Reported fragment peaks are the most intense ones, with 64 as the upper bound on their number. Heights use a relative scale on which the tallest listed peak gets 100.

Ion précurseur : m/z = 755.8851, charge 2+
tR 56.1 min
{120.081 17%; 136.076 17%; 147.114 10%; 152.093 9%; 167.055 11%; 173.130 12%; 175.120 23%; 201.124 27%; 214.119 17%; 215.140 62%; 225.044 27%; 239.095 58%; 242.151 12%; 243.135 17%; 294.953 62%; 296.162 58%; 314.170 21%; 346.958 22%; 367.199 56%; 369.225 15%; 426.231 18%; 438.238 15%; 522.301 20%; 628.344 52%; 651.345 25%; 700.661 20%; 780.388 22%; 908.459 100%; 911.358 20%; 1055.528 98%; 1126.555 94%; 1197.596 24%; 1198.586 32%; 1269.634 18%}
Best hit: Q(deam)LAAAFQEEFTVR (confidence 0.99)
Molecular formula: C68H103N17O22
Error: +6.1 ppm
Matched intensity: 64%
Bonds covered: 9 of 12
Protein's organism: Homo sapiens
Fragment assignments:
120.081,imm(F)
173.130,internal TV-CO
175.120,y1
201.124,internal TV
214.119,internal AAA
215.140,a2
243.135,b2
296.162,b3-H2O
314.170,b3
367.199,b4-H2O
438.238,b5-H2O
522.301,y4
651.345,y5
780.388,y6
908.459,y7
1055.528,y8
1126.555,y9
1197.596,y10

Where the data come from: The sample is from Homo sapiens. Protein cleavage by trypsin. Fragmentation | HCD.